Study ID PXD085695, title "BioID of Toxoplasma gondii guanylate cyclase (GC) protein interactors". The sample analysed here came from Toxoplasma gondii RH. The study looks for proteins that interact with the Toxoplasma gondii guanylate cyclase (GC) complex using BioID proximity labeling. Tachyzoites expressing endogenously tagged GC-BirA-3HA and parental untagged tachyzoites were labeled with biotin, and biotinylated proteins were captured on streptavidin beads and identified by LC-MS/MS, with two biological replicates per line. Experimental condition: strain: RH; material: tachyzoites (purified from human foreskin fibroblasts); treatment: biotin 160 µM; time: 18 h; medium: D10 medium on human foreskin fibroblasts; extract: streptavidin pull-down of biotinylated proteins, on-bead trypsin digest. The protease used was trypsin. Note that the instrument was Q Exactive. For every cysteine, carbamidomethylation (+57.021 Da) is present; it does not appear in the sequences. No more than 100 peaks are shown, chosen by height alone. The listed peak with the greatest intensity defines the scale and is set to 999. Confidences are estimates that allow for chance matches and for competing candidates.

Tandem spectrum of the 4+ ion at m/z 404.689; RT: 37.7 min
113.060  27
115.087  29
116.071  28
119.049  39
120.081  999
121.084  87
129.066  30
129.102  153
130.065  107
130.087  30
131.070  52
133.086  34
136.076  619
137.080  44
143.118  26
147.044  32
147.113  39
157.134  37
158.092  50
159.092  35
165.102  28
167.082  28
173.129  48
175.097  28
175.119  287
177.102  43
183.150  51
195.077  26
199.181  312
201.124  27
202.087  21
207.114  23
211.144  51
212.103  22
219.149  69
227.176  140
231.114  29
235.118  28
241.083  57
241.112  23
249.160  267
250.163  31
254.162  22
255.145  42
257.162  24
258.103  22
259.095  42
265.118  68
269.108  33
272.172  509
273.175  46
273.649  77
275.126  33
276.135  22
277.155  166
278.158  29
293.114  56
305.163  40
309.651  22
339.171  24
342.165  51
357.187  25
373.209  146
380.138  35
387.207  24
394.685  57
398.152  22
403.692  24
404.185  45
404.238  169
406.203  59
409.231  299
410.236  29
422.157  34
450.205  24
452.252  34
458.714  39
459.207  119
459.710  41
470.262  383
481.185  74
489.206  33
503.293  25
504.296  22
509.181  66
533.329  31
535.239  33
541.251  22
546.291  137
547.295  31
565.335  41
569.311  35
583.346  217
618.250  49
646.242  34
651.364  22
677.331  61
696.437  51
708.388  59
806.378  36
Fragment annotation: 175.119 -> y1 +R, 272.172 -> y2 +P, 409.231 -> y3 +H, 546.291 -> y4 +H, 273.649 -> y4++, 677.331 -> y5 +M, 339.171 -> y5++, 806.378 -> y6 +E, 541.251 -> y8++ +FQ, 277.155 -> b2 +LY, 535.239 -> b4 +EE, 158.092 -> y1-NH3, 254.162 -> y2-H2O, 255.145 -> y2-NH3, 394.685 -> y6-H2O++, 458.714 -> y7-H2O++, 459.207 -> y7-NH3++, 249.160 -> a2, 235.118 -> int. HP, 241.083 -> int. EE-H2O, 241.112 -> int. MH-CO, 259.095 -> int. EE, 265.118 -> int. YE-CO, 269.108 -> int. MH, 275.126 -> int. HH, 276.135 -> int. FQ, 293.114 -> int. YE, 380.138 -> int. EMH-H2O, 398.152 -> int. EMH, 422.157 -> int. YEE, 120.081 -> imm(F), 136.076 -> imm(Y), 121.084 -> imm(F) isotope, 137.080 -> imm(Y) isotope, 250.163 -> a2 isotope, 273.175 -> y2 isotope, 278.158 -> b2 isotope, 410.236 -> y3 isotope, 459.710 -> y7-NH3++ isotope, 547.295 -> y4 isotope
Rank 1: LYEEFQEMHHPR
ID confidence: firm, 99%
Modified residues: none
Calculated mass: 1614.7249 Da
Intensity explained: 57%
Bonds covered: 8 of 11
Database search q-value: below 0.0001
Precursor neutral mass: 1614.727 Da